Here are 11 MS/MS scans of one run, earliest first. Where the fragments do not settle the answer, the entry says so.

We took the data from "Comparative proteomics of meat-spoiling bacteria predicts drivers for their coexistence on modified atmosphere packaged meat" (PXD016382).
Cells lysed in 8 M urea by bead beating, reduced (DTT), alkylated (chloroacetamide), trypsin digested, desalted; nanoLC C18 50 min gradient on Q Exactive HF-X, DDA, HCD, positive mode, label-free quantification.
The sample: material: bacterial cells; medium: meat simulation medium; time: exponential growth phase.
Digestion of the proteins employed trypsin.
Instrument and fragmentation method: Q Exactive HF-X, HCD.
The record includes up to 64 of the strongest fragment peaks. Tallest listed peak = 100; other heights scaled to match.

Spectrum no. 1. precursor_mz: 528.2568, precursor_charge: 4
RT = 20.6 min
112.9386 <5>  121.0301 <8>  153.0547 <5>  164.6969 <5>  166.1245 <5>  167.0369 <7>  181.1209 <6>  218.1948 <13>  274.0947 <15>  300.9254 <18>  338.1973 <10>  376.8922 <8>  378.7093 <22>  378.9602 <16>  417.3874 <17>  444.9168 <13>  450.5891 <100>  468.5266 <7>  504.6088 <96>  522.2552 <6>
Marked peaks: nothing assigned
First choice: none found

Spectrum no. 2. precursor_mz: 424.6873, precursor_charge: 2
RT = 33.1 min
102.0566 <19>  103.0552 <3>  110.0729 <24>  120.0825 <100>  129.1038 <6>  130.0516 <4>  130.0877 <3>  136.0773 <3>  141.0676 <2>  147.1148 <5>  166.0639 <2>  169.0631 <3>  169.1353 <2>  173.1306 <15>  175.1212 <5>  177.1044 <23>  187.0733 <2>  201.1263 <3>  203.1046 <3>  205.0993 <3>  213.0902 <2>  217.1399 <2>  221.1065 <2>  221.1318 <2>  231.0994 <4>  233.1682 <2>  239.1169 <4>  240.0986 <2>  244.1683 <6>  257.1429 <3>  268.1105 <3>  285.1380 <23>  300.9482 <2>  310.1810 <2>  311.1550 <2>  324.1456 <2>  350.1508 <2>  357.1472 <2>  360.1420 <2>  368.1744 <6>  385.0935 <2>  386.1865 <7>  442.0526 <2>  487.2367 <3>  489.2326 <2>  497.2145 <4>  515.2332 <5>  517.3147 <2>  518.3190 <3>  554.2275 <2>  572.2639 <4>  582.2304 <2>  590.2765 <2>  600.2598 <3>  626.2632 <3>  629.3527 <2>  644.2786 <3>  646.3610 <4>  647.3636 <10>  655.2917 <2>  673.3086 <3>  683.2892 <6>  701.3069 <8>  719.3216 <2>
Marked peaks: nothing assigned
First choice: unidentified

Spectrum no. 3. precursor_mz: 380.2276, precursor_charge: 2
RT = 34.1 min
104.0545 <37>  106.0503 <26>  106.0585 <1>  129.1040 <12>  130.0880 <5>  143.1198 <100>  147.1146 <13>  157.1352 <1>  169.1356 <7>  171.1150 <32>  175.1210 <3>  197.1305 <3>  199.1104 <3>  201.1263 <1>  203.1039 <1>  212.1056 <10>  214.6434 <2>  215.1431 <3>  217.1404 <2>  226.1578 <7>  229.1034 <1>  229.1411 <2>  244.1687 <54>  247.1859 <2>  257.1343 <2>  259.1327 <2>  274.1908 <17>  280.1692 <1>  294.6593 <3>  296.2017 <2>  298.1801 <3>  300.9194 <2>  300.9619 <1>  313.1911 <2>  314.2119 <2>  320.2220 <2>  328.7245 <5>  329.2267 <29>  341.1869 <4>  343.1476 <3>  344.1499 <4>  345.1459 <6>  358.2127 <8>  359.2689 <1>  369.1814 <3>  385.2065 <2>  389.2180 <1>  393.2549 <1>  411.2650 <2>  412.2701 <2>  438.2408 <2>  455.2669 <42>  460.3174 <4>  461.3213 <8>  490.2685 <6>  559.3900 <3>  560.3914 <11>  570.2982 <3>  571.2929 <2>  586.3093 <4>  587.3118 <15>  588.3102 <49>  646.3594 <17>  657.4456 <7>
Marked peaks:
175.1210  y1
274.1908  y2
389.2180  y3
490.2685  y4
646.3594  y6
171.1150  b2
143.1198  a2
First choice: LGVTDVR (85%) or anything else (15%)
Mods: none | Chemical formula: C32H58N10O11 | Monoisotopic mass: 758.4287 Da | Explained intensity: 29%

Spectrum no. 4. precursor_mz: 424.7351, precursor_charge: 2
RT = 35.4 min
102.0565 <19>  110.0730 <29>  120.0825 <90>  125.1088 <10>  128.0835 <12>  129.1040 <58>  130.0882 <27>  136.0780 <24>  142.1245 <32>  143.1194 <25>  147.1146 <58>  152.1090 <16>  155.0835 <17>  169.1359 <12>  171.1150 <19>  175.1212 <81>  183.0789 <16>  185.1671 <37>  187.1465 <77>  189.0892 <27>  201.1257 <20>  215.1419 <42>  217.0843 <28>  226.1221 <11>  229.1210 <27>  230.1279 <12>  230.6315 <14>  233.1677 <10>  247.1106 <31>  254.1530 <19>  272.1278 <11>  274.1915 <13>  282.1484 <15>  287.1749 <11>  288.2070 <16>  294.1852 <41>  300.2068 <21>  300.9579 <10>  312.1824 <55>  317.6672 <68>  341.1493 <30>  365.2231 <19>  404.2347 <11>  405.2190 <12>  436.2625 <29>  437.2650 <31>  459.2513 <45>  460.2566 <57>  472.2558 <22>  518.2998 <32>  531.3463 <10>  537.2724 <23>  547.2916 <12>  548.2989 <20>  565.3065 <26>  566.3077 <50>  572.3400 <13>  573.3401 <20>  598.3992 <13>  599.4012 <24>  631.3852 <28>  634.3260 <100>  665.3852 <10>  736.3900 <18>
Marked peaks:
147.1146  y1
294.1852  y2
537.2724  y4
634.3260  y5
317.6672  y5^2
215.1419  b2
129.1040  y1-H2O
130.0882  y1-NH3
404.2347  y3-H2O
405.2190  y3-NH3
187.1465  a2
341.1493  internal-PDQ
120.0825  F immonium
First choice: LTPDQFK (40%) or anything else (60%)

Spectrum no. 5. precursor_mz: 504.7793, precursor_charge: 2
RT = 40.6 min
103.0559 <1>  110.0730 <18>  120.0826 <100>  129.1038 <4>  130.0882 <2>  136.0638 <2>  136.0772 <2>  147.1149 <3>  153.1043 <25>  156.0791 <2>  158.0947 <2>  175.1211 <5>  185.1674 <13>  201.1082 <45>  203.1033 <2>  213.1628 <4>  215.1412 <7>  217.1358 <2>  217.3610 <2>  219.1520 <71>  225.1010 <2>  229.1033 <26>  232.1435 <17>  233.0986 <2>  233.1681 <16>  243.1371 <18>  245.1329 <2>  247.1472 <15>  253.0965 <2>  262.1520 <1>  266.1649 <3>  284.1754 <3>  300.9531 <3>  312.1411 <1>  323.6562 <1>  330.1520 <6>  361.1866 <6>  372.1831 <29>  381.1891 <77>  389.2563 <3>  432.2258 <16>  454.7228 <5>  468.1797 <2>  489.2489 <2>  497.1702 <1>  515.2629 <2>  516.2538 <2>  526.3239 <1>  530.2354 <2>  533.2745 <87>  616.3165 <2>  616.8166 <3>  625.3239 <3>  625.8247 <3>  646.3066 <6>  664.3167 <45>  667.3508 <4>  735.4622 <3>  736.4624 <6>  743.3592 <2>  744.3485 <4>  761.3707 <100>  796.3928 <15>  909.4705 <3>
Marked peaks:
175.1211  y1
389.2563  y3
667.3508  y5
796.3928  y6
213.1628  b2
158.0947  y1-NH3
185.1674  a2
136.0772  Y immonium
First choice: VIEYDLTR (70%) or anything else (30%)
Further peaks fit a co-eluting peptide: VFPMTAEGR (2+), giving y2 232.1435, b2 247.1472, y3 361.1866, y4 432.2258, y5 533.2745, y6 664.3167, y7 761.3707

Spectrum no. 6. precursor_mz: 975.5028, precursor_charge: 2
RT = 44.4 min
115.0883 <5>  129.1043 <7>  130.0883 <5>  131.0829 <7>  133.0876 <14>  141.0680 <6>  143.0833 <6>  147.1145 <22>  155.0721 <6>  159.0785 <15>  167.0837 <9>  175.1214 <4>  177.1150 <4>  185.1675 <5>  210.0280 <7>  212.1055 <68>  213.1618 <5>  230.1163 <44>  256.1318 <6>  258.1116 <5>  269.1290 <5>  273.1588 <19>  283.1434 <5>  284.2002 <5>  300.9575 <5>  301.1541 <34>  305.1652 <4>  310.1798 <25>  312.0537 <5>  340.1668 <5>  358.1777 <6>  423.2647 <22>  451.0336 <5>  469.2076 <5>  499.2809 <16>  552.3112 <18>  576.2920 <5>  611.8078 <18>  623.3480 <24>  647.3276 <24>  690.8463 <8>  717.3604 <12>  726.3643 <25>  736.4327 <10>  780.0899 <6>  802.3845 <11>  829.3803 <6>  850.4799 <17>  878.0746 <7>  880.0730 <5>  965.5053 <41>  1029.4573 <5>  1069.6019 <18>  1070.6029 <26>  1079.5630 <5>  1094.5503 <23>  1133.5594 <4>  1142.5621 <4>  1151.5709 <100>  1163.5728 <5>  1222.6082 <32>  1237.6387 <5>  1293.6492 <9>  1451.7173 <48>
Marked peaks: nothing assigned
First choice: unknown

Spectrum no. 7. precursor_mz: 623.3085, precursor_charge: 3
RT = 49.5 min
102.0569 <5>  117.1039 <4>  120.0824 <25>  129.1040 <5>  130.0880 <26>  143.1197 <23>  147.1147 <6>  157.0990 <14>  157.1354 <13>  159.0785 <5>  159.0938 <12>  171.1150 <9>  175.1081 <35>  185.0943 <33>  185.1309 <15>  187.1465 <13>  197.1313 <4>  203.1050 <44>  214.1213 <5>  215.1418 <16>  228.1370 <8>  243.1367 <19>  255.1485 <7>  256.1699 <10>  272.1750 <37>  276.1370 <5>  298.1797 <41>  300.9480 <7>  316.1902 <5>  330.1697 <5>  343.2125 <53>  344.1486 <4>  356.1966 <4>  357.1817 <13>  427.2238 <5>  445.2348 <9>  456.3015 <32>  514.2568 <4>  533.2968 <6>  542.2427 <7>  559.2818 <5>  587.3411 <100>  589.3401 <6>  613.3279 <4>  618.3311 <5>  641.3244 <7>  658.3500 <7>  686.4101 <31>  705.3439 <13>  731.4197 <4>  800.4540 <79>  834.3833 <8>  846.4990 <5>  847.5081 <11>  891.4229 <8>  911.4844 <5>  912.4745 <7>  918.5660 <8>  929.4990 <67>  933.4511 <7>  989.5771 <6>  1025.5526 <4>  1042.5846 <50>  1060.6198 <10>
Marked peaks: nothing assigned
First choice: no confident match

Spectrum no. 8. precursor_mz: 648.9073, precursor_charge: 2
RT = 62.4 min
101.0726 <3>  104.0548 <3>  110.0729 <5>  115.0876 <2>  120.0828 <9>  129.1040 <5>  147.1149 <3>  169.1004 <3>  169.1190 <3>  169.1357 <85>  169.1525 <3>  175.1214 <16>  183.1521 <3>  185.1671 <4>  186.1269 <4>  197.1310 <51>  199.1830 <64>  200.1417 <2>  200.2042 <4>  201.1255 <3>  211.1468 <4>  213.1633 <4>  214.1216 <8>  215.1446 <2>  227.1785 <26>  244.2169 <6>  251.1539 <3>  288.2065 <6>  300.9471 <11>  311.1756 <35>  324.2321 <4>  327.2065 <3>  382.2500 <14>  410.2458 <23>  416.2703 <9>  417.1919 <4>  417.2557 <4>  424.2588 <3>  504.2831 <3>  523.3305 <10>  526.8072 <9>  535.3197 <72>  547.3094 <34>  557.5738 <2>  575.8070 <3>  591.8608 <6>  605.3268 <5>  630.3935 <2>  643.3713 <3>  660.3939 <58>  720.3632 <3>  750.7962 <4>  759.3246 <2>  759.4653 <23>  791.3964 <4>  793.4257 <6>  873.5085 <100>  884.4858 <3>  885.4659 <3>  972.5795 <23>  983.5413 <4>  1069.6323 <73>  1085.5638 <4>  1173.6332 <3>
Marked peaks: nothing assigned
First choice: no confident match

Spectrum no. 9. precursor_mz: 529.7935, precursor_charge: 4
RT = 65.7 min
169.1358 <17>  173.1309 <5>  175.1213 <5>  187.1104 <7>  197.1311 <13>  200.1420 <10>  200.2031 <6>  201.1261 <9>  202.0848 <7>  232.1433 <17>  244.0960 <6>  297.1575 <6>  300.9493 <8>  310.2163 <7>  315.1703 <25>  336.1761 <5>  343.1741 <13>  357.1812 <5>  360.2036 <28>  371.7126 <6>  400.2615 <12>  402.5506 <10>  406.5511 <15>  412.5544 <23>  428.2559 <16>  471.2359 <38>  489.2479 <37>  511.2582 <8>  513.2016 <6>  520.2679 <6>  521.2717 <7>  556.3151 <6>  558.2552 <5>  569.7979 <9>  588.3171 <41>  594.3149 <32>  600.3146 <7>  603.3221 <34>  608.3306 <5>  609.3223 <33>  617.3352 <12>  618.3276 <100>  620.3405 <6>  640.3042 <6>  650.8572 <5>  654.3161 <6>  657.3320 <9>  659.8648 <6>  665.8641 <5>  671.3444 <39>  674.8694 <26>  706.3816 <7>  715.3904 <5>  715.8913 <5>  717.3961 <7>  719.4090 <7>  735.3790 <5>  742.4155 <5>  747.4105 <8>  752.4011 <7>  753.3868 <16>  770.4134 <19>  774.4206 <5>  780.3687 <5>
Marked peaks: nothing assigned
First choice: unknown

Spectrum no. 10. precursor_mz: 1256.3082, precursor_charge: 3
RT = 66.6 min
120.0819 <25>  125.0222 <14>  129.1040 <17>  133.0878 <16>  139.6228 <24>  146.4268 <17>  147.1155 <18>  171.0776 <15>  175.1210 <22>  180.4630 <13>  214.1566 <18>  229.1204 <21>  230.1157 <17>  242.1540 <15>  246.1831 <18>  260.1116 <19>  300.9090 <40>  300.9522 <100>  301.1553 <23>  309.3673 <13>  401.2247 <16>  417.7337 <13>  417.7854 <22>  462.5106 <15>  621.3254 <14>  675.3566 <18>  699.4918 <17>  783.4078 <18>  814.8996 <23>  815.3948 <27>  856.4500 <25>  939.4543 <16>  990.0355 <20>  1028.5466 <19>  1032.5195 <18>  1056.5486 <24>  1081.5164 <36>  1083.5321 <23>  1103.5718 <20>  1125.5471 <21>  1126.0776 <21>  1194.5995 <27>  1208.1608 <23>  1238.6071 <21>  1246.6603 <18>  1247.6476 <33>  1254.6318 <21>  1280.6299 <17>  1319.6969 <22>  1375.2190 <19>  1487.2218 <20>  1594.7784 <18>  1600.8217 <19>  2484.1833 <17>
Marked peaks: nothing assigned
First choice: no confident match

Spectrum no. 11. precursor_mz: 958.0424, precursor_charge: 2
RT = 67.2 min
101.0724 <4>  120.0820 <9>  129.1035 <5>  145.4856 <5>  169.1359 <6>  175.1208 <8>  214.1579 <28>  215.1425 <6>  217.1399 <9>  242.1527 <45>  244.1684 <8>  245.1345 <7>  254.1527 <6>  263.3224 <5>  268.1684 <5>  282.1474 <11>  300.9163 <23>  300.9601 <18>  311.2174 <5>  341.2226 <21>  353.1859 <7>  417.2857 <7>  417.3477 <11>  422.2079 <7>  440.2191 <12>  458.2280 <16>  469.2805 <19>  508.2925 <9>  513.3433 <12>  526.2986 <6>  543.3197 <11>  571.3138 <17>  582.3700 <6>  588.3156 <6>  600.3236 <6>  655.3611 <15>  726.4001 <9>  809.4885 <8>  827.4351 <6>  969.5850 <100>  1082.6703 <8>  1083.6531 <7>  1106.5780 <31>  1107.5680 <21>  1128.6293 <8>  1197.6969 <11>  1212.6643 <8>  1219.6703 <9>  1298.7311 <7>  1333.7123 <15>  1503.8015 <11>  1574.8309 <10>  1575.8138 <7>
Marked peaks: nothing assigned
First choice: unknown